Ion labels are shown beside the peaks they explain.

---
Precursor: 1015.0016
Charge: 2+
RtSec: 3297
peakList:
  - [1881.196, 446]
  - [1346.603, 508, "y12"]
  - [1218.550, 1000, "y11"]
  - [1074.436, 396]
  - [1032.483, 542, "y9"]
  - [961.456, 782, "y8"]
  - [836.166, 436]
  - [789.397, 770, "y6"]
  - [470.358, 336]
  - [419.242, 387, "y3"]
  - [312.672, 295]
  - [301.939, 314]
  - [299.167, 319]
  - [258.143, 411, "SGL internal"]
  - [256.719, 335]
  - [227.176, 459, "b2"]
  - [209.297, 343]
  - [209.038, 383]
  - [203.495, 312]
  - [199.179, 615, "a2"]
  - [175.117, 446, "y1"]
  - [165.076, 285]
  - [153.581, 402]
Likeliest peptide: ILASGLQQGEAGDQNQIMR 0.90
Molecular formula: C83H141N27O30S; Calculated monoisotopic mass: 2028.0058 Da; Cleavages seen: 8 of 18; From protein: Uncharacterized protein (NITMOv2_3441, A0A0K2GFU8); Neutral mass: 2027.989 Da; Residues whose order the peaks leave open: A3-Q7, G9-E10, G12-D13, Q14-Q16, I17-M18

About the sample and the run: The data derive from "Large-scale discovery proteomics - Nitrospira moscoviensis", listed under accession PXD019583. The sample derives from Nitrospira moscoviensis. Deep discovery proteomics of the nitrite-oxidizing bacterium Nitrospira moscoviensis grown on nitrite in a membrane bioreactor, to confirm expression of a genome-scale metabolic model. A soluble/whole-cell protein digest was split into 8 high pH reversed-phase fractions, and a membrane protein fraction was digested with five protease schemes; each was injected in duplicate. Sample details: run type: fraction series; strain: M-1; genome: NZ_CP011801.1; material: cells; medium: NOB mineral salts medium with nitrite; setting: membrane bioreactor, steady state; extract: soluble protein fraction, high pH reversed-phase fractionated; fraction: high pH fraction 5. Proteins were proteolysed with trypsin. The measurements were made on Q Exactive.